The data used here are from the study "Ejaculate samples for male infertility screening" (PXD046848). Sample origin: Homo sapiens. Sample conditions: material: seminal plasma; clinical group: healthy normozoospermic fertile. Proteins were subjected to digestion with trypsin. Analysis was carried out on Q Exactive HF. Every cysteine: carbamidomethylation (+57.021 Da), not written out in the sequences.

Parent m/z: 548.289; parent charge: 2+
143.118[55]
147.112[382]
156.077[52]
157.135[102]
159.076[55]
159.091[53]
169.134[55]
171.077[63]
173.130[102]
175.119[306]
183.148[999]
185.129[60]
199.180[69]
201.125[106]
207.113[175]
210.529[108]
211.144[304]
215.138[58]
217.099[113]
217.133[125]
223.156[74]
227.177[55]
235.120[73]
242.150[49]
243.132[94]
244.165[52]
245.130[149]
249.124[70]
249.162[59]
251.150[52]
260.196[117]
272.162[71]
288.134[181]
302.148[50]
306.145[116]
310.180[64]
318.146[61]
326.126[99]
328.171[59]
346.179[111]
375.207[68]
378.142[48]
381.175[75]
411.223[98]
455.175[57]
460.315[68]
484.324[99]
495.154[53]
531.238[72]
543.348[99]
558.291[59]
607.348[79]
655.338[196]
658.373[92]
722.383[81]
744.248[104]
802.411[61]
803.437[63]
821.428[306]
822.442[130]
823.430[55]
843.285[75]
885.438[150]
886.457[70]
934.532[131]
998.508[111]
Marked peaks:
147.112  y1
183.148  a2
211.144  b2
260.196  y2
460.315  y4
543.348  y5-CH4SO
607.348  y5
658.373  y6-CH4SO
722.383  y6
885.438  y7
998.508  y8
Call: PLYDM(ox)SLLK
ID confidence: 99%
Modifications: oxidation on M5
Chemical formula: C50H82N10O15S
Share of listed intensity explained: 33%
Bond coverage: 7 of 8
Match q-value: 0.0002
From protein: Prostate-specific antigen (KLK3, P07288)
Location: 99-107
Protein's organism: Homo sapiens
Observed mass: 1094.563 Da